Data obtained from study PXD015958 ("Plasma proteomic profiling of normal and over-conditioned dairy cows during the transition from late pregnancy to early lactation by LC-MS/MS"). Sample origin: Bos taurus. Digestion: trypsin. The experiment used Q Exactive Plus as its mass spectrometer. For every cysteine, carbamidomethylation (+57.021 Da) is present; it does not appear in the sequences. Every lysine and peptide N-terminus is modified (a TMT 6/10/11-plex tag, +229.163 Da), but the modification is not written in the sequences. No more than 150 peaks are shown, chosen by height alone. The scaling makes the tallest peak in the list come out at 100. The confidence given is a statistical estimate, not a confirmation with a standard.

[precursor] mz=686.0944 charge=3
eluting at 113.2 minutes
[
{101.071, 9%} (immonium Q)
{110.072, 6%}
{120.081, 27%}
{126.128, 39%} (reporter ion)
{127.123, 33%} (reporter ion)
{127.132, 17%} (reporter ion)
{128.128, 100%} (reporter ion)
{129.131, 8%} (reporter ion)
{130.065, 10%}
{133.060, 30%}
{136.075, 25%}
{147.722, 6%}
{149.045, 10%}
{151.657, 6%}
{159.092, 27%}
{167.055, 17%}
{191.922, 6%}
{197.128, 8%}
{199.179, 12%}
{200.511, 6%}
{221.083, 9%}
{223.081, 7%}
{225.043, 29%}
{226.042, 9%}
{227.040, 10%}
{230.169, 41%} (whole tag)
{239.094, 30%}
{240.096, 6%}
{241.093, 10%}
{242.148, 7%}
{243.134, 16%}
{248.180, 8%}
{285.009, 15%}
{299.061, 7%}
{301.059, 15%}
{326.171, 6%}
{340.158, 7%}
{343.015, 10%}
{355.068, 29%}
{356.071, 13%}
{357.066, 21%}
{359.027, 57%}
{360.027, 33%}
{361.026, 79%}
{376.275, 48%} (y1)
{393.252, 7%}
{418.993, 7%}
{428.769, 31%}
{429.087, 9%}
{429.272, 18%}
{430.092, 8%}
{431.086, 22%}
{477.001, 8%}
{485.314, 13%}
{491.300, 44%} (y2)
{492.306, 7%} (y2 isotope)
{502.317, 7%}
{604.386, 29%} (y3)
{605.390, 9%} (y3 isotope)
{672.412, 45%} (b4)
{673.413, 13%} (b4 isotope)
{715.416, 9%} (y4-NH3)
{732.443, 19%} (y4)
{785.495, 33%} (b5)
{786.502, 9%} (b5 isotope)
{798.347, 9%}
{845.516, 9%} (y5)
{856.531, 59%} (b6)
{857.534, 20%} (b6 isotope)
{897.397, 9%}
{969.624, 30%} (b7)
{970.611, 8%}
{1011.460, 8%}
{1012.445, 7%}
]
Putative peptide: LSLEIALLELQIDK
Certainty: high
Could also be: none
Modified residues: only the fixed ones; Theoretical neutral mass: 2055.2597 Da; Intensity explained: 44%; Bonds covered: 9 of 13; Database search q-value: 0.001; Source protein: C4b-binding protein alpha-like (LOC510860, Q1RMN9); Taxon: Bos taurus; Neutral mass: 2055.261 Da; Order not fixed by the main ion series: L1-E4, L8-E9